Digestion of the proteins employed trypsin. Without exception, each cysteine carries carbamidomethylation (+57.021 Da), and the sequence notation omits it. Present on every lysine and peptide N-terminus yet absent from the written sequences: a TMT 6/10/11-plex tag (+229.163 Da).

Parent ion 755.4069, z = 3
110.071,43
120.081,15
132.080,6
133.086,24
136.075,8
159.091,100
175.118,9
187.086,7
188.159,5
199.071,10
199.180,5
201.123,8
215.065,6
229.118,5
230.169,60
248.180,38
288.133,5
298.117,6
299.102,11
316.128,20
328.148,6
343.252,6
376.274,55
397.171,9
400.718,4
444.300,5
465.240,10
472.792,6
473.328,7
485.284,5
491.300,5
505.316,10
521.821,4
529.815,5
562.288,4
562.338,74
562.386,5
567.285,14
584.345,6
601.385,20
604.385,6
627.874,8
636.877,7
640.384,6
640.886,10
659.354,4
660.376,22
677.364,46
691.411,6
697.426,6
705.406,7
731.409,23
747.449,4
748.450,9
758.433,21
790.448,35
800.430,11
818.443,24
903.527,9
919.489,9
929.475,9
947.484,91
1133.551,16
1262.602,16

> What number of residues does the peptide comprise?
It contains 16 residues.

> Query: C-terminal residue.
Lysine, symbol K.

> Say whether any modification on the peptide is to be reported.
No modification to report.

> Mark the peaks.
376.274 y1, 505.316 y2, 562.338 y3, 677.364 y4, 790.448 y5, 903.527 y6, 343.252 b1, 444.300 b2, 660.376 b4, 731.409 b5, 818.443 b6, 947.484 b7, 1262.602 b9, 659.354 y4-H2O, 800.430 b6-H2O, 929.475 b7-H2O, 919.489 a7, 201.123 internal-EV-CO, 229.118 internal-EV, 288.133 internal-EW-CO, 298.117 internal-EW-H2O, 316.128 internal-EW, 159.091 W immonium, 230.169 intact tag

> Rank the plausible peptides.
LTTDASEWEVLLDGEK
Certainty: 0.99
Competing matches: none

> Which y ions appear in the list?
y1, y2, y3, y4, y5 and y6.

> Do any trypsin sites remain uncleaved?
Missed sites: 0.

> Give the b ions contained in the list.
b1, b2, b4, b5, b6, b7 and b9.

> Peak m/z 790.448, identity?
The ion observed at m/z 790.448 is y5. It represents the last 5 residues (LDGEK), charge 1+.